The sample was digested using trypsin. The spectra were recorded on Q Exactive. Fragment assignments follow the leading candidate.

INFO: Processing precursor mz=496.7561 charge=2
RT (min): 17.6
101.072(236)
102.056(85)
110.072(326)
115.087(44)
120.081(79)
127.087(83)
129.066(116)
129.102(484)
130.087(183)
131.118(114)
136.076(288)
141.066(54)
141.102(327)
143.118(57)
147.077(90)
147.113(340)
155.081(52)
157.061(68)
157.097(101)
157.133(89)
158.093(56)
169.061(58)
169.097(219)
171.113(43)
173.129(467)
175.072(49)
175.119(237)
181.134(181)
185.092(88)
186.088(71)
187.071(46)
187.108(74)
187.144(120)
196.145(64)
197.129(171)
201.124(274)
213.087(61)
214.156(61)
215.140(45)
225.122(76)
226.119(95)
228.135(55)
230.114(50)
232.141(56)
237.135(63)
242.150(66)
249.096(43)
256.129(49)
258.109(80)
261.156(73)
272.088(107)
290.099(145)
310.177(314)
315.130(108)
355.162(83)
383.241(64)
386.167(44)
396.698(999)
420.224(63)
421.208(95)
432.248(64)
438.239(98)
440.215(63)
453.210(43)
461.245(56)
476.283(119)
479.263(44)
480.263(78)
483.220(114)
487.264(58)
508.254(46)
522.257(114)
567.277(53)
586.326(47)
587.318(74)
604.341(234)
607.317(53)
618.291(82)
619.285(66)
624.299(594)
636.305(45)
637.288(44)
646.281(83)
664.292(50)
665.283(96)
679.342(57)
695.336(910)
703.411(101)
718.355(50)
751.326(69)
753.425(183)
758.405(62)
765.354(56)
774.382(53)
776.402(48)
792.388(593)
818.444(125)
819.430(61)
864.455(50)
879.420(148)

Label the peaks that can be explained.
[(147.113, "y1"), (310.177, "y2"), (438.239, "y3"), (567.277, "y4"), (624.299, "y5"), (695.336, "y6"), (792.388, "y7"), (396.698, "y7^2"), (879.420, "y8"), (440.215, "y8^2"), (201.124, "b2"), (129.102, "y1-18"), (130.087, "y1-17"), (420.224, "y3-18"), (421.208, "y3-17"), (774.382, "y7-18"), (173.129, "a2"), (129.066, "internal AG"), (141.102, "internal PA-28"), (157.097, "internal SP-28"), (169.061, "internal GE-18"), (169.097, "internal PA"), (185.092, "internal SP"), (187.071, "internal GE"), (226.119, "internal PAG"), (230.114, "internal EQ-28"), (256.129, "internal SPA"), (258.109, "internal EQ"), (315.130, "internal GEQ"), (355.162, "internal PAGE"), (386.167, "internal AGEQ"), (483.220, "internal PAGEQ"), (646.281, "internal PAGEQY"), (101.072, "Q immonium"), (102.056, "E immonium"), (136.076, "Y immonium")]

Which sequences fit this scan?
ISPAGEQYK
Assignment confidence: near certain

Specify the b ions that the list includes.
b2.